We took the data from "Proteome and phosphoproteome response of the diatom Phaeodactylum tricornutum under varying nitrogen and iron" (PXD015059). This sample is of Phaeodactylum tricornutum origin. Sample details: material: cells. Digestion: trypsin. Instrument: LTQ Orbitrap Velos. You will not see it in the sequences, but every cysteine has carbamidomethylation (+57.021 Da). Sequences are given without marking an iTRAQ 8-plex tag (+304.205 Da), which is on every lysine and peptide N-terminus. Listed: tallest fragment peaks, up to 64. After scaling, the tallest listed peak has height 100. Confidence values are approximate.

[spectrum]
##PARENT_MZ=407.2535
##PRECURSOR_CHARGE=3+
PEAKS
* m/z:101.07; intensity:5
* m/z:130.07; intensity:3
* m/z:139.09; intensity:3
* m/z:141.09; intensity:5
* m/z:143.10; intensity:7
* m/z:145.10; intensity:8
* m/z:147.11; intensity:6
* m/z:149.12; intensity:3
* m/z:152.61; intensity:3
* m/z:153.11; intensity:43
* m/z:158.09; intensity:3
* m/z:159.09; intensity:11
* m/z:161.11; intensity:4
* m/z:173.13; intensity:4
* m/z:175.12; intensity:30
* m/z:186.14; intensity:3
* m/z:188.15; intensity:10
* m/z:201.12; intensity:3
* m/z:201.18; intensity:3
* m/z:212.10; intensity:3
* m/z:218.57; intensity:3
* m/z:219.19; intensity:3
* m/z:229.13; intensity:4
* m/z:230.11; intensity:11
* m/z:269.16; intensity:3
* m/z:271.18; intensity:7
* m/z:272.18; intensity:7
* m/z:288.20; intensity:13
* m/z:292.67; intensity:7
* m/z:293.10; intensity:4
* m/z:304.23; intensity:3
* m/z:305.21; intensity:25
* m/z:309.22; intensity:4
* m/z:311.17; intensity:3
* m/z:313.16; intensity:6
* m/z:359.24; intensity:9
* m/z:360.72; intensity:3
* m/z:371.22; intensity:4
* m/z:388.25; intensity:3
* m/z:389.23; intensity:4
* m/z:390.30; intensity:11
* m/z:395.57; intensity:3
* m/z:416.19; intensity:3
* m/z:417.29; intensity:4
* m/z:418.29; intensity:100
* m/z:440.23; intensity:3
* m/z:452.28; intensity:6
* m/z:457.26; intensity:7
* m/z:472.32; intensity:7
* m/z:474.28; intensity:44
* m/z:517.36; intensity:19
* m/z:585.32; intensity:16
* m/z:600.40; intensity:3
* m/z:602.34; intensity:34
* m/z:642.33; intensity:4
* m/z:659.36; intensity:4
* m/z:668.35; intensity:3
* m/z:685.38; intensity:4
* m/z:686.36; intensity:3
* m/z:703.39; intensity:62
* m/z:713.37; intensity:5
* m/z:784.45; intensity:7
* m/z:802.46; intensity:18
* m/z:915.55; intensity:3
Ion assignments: 418.29: b1 | 703.39: y5 | 474.28: y3 | 602.34: y4 | 175.12: y1 | 305.21: cleaved tag | 517.36: b2 | 802.46: y6 | 585.32: y4-NH3 | 288.20: y2 | 390.30: a1 | 159.09: imm. W | 230.11: internal TQ | 784.45: y6-H2O | 271.18: y2-NH3 | 457.26: y3-NH3 | 101.07: imm. Q | 173.13: internal VT-CO | 685.38: y5-H2O | 229.13: y3-NH3++ | 600.40: b3-H2O | 201.12: internal VT | 416.19: internal TQW | 686.36: y5-NH3 | 158.09: y1-NH3 | 212.10: internal TQ-H2O
Potential peptides:
#1 IVTQWIR (confident)
Formula: C50[13C]7H94N15[15N]O13; Share of listed intensity explained: 68%; Bond coverage: 6 of 6; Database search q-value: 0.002; Protein's organism: Phaeodactylum tricornutum; Residues whose order the peaks leave open: none